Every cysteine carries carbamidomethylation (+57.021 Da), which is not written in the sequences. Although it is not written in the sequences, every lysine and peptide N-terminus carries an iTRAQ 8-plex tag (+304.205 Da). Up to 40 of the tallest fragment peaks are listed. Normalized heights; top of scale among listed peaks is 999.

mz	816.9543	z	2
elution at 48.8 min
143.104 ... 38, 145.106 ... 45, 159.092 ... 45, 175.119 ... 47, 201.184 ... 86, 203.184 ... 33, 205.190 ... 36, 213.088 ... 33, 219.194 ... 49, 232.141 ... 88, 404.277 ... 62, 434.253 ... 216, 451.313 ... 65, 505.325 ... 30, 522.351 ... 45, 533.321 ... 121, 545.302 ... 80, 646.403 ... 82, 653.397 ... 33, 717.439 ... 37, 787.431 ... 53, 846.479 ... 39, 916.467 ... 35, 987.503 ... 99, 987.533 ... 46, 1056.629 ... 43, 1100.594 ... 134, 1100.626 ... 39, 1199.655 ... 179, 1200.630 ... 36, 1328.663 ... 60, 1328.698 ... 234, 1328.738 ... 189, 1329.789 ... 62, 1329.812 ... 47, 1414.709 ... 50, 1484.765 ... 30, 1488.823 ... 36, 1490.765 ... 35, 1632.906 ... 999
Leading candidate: EVLAELEALEGR, 0.99
Formula: C64[13C]7H121N18[15N]O24
Precursor error: -5.9 ppm
Explained intensity: 60%
Source protein: phosphoenolpyruvate carboxykinase (GTP) (PCK2, A0ABI7ZXR9)
Marked peaks:
175.12  y1
232.14  y2
434.25  b1
505.33  a2
533.32  b2
545.30  y5
646.40  b3
717.44  b4
787.43  y7
846.48  b5
916.47  y8
987.50  y9
1100.59  y10
1199.66  y11
1632.91  p

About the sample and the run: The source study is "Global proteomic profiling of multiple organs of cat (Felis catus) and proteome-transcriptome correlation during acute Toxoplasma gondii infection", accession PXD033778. Taxon: Felis catus. Recorded for this sample: time: 7 days post-infection. The peptides come from proteins digested with trypsin. The measurements were made on TripleTOF 5600.